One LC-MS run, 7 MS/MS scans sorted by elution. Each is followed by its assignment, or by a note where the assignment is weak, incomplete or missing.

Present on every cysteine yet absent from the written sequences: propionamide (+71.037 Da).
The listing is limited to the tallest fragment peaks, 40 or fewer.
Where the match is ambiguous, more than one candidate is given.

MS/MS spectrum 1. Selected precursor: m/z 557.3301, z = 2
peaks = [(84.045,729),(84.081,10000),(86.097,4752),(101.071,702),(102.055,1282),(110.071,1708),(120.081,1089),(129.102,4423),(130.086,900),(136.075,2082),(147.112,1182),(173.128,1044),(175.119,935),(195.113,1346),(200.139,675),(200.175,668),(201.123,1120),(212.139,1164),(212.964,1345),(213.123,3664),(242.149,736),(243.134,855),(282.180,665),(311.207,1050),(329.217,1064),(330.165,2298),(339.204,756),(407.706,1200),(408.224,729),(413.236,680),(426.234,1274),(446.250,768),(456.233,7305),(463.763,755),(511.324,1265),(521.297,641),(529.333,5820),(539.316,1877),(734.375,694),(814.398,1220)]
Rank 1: none found
Measured neutral mass: 1112.646 Da

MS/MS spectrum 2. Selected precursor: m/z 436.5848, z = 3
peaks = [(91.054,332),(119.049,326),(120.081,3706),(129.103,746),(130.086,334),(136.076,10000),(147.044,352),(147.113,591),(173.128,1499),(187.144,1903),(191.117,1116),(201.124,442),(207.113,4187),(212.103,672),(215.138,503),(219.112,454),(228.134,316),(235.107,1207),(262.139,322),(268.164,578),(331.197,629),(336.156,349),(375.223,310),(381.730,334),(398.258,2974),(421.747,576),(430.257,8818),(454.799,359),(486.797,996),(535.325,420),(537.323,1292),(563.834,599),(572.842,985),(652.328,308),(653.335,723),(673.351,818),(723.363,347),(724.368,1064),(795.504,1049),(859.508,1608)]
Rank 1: no confident match
Measured neutral mass: 1306.733 Da

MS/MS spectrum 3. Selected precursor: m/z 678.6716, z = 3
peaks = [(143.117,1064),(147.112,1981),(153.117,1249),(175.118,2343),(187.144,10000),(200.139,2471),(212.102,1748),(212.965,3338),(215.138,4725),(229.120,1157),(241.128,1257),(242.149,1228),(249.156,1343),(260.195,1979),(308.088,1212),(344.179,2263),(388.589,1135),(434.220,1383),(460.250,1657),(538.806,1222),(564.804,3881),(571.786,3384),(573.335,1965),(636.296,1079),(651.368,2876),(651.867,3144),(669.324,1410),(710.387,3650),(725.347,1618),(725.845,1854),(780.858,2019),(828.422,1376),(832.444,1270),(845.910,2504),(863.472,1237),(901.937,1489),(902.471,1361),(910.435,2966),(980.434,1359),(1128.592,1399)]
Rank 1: TLELQASSEQDKEEWIK (confidence 85%)
Error: -1.2 ppm | Taxon: Bos taurus | Measured neutral mass: 2032.993 Da
Marked peaks:
y1: 147.112
a2: 187.144
b2: 215.138
y2: 260.195
b3: 344.179
y12^2: 725.347
y12^2 isotope: 725.845
y13-NH3^2: 780.858
y6: 832.444
y14^2: 845.910
y15^2: 910.435

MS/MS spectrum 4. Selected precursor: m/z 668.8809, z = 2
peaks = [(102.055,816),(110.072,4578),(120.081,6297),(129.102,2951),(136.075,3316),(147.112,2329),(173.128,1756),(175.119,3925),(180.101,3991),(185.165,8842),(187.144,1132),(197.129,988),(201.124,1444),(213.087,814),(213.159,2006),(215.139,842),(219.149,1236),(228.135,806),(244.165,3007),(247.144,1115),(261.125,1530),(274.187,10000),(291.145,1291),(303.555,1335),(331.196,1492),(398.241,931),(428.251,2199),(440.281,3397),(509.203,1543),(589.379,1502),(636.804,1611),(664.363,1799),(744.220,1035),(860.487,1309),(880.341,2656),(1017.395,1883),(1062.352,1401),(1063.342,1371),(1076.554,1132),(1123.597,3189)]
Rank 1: no reliable match
Measured neutral mass: 1335.747 Da

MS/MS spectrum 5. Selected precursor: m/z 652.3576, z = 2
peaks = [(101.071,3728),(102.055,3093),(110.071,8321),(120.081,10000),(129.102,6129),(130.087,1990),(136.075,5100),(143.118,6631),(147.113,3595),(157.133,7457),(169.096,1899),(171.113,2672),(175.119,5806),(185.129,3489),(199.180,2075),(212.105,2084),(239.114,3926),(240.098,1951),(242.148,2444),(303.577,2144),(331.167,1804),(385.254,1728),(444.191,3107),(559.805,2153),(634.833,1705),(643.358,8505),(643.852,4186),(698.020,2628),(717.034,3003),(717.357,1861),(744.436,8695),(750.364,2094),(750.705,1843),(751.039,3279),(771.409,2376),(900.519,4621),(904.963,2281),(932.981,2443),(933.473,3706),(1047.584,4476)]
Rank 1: no peptide assigned
Measured neutral mass: 1302.701 Da

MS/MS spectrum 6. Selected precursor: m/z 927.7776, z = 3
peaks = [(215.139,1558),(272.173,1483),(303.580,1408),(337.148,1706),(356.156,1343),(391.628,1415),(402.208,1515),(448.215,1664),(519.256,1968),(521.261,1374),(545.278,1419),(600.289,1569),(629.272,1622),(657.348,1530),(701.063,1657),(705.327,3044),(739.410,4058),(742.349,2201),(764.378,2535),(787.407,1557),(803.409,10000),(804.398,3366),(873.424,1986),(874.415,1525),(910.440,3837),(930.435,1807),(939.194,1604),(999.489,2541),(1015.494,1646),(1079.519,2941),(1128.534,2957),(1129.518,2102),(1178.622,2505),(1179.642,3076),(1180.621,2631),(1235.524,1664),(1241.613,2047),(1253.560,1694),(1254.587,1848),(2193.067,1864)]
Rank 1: no confident match
Measured neutral mass: 2780.311 Da
Some peaks fit a peptide that may have been co-isolated: AYHEQLSVAEITNACFEPANQM(+15.99)VK (3+), giving b5 629.272, b6 742.349, y7 803.409, b9 999.489, y9 1079.519, b10 1128.534, b11 1241.613, y10 1253.560

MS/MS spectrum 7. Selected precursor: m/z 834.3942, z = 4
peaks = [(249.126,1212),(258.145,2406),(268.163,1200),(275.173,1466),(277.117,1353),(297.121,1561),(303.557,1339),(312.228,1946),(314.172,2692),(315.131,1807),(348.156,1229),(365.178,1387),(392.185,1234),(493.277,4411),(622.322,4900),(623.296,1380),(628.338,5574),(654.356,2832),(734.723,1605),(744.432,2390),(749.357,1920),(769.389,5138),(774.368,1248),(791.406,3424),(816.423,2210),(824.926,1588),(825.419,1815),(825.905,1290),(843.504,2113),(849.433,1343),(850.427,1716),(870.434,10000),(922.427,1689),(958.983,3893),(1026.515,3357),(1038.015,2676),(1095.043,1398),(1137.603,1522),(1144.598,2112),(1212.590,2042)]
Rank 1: unidentified
Measured neutral mass: 3333.548 Da

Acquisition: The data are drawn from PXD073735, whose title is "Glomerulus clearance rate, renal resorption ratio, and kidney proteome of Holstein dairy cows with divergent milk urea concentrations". Sample organism: Bos taurus. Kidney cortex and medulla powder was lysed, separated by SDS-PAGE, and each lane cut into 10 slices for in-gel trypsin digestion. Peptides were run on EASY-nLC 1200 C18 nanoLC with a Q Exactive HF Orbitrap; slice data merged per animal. Sample conditions: strain: German Holstein; material: kidney cortex and medulla; medium: total mixed ration, 15% crude protein. Proteins were digested with trypsin. Recorded on Q Exactive HF.